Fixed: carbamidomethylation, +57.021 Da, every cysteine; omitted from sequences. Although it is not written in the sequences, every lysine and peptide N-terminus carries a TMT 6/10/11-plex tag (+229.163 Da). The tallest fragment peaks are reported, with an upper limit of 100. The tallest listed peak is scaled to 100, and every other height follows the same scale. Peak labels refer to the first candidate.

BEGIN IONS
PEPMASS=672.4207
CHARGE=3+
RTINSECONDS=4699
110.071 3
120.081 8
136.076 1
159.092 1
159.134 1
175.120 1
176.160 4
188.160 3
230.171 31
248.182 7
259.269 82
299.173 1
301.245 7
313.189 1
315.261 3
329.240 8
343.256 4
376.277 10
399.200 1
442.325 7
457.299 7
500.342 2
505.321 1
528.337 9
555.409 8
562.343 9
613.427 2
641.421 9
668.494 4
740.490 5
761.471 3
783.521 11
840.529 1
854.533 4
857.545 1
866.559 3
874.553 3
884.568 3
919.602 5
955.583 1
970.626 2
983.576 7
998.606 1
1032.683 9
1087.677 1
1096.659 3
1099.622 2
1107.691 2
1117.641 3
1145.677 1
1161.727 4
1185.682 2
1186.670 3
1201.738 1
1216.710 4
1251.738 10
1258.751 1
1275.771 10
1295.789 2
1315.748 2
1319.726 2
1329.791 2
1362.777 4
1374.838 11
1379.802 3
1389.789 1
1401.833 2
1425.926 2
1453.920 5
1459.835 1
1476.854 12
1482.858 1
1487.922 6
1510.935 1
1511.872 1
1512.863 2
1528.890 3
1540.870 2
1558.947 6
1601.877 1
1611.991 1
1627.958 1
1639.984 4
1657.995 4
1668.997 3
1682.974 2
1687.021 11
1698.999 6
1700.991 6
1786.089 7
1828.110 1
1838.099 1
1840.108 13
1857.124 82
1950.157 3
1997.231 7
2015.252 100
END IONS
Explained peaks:
y1	376.277
y2	505.321
y3	562.343
y4	919.602
y5	1032.683
y6	1161.727
y7	1275.771
y8	1374.838
y9	1487.922
y11	1687.021
b1	329.240
b2	457.299
b3	528.337
b4	641.421
b5	740.490
b6	854.533
b7	983.576
b8	1096.659
b9	1453.920
b10	1510.935
b11	1639.984
y7-NH3	1258.751
y11-H2O	1668.997
a1	301.245
a3	500.342
a4	613.427
a7	955.583
a9	1425.926
a11	1611.991
precursor	2015.252
internal QAI	313.189
tag ion	230.171
Ranked matches:
  VQAIVNELKGEK	0.99
Modified residues: only the fixed ones | Share of listed intensity explained: 43% | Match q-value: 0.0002 | From protein: Transcription termination/antitermination protein NusA (nusA, P32727) | Protein positions: 258-269 | Observed mass: 2014.240 Da

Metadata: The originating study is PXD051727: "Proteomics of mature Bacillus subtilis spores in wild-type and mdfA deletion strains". The sample under study is from Bacillus subtilis PY79. Experimental condition: strain: PY79; material: mature spores; extract: high pH reversed-phase peptide fraction; fraction: 7. The digesting enzyme was trypsin. Data were collected on Orbitrap Fusion.